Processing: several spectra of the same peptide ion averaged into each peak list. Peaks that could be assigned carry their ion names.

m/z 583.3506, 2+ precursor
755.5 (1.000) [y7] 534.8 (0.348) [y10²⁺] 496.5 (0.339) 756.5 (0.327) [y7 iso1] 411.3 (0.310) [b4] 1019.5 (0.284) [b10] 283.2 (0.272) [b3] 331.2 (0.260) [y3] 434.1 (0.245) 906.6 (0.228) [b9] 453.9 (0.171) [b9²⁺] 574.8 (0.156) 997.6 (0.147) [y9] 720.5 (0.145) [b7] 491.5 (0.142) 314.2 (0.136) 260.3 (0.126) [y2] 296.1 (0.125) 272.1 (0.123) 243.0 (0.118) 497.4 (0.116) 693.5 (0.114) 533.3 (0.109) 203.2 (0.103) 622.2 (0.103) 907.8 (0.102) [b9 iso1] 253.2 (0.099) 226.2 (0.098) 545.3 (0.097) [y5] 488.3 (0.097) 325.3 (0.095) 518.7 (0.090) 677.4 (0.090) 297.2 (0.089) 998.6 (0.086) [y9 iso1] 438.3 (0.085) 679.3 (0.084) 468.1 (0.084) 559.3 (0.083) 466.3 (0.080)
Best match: PANKPIVDAIK
Chance of being right: 99%
Modified residues: none | Matched intensity: 57% | Protein: Leu/Ile/Val-binding protein (livJ, P0AD96) | Residues: 279-289

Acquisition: The sample was prepared from Escherichia coli. Fragmentation = HCD. Fragments were measured at unit resolution, so match them within 0.5 m/z.